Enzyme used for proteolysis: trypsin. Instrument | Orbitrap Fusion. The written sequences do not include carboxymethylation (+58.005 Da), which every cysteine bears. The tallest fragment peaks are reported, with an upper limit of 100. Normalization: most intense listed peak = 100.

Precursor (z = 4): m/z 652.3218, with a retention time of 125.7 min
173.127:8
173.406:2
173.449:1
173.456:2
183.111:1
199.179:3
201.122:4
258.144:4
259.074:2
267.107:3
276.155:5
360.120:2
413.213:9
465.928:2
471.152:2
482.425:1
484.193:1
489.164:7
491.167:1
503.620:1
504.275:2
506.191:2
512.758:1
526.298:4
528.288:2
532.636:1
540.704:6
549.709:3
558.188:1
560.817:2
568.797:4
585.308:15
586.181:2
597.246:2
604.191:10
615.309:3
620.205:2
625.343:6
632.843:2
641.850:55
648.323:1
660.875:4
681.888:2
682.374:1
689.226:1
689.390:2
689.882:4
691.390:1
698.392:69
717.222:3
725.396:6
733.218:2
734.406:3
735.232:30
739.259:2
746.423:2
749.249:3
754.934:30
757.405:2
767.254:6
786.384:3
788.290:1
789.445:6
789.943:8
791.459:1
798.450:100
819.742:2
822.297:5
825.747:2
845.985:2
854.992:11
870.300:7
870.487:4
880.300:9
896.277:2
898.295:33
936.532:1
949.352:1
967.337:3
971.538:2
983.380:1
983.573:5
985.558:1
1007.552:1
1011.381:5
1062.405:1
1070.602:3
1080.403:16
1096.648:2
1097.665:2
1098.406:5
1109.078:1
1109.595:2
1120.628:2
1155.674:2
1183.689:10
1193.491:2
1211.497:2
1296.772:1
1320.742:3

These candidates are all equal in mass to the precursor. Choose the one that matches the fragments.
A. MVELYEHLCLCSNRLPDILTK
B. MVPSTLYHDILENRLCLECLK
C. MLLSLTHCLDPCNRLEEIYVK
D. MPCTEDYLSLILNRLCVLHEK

D, MPCTEDYLSLILNRLCVLHEK. In terms of matched b and y ions, the counts are 1 for A, 1 for B, 1 for C and 23 for D.

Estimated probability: 0.99
Fragment assignments: y2 276.155, y3 413.213, y4 526.298, y6 786.384, y8^2+ 528.288, y9^2+ 585.308, y10^2+ 641.850, y11^2+ 698.392, y11^3+ 465.928, y12^2+ 754.934, y13^2+ 798.450, y13^3+ 532.636, y14^2+ 854.992, y15^2+ 936.532, y18^2+ 1109.078, y20^3+ 825.747, b4 491.167, b5 620.205, b6 735.232, b7 898.295, b8 1011.381, b9 1098.406, b10 1211.497, y2-H2O 258.144, y10-H2O^2+ 632.843, y11-H2O^2+ 689.390, y11-NH3^2+ 689.882, y12-NH3^2+ 746.423, y13-H2O^2+ 789.445, y13-NH3^2+ 789.943, y14-H2O^2+ 845.985, b6-H2O 717.222, b9-H2O 1080.403, b10-H2O 1193.491, a7 870.300, a8 983.380, int LS-CO 173.127, int LS-H2O 183.111, int LS 201.122, int PC 259.074, int HE 267.107, int PCT 360.120, int PCTE 489.164, int PCTED 604.191, int PCTEDY 767.254